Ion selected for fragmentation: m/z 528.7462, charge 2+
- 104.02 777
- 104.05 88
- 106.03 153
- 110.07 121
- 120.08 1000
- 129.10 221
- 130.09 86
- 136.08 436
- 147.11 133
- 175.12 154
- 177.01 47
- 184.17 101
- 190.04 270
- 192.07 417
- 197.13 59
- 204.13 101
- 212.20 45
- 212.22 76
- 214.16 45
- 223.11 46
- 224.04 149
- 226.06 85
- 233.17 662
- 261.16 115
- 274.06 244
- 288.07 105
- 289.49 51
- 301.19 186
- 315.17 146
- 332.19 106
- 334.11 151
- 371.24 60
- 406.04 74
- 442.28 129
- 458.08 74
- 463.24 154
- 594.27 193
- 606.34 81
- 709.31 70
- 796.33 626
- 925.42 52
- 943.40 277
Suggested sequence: IFSDMMQGK (confidence 0.99)
Mods: none | Chemical formula: C45H73N11O14S2 | Explained intensity: 51% | Cleavages seen: 8 of 8 | Protein match: Zinc-dependent sulfurtransferase SufU (sufU, O32163) | Taxon: Bacillus subtilis | Order taken from the database: none
Peak assignments: y1 = 147.11; y2 = 204.13; y3 = 332.19; y4 = 463.24; y5 = 594.27; y6 = 709.31; y7 = 796.33; y8 = 943.40; b2 = 261.16; y1-H2O = 129.10; y1-NH3 = 130.09; y3-NH3 = 315.17; a2 = 233.17; int. SDM = 334.11; imm. M = 104.05; imm. F = 120.08

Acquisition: Sample from Bacillus subtilis subsp. subtilis str. 168. Sample details: strain: 168. The proteins were cleaved with trypsin. Instrument = Q Exactive.